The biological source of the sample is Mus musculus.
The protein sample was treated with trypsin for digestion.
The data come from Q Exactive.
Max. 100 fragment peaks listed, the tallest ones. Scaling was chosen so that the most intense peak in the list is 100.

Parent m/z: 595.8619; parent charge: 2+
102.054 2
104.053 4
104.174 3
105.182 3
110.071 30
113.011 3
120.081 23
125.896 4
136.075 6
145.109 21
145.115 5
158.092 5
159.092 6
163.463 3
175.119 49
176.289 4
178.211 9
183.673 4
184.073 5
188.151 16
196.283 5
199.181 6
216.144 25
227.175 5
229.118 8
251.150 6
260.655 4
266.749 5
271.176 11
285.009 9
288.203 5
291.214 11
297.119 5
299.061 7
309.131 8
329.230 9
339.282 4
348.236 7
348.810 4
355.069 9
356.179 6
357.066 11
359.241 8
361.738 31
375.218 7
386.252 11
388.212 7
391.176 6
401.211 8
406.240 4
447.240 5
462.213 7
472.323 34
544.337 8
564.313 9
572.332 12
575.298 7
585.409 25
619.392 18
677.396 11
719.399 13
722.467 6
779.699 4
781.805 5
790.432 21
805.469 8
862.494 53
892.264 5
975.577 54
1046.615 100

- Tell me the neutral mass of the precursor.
  First m/z − 1.00728, then × 2: 1189.709 Da.

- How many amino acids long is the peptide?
  9 residues long.

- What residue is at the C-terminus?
  The residue is arginine (R).

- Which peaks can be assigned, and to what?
  120.081  imm. F
145.109  cleaved tag
158.092  y(1)-17
159.092  imm. W
175.119  y(1)
188.151  a(1)
199.181  internal-LL-28
216.144  b(1)
227.175  internal-LL
271.176  y(2)-17
288.203  y(2)
329.230  b(2)
386.252  b(3)
391.176  internal-GWF
462.213  internal-GWFA
472.323  y(4)
544.337  a(4)
572.332  b(4)
619.392  y(5)
719.399  b(5)
790.432  b(6)
805.469  y(6)
862.494  y(7)
975.577  y(8)

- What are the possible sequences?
  (+144.10)-ALGWFALLR
Confidence: 0.99

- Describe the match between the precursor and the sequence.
  Against the calculated m/z of 595.8620, the error is -0.1 ppm.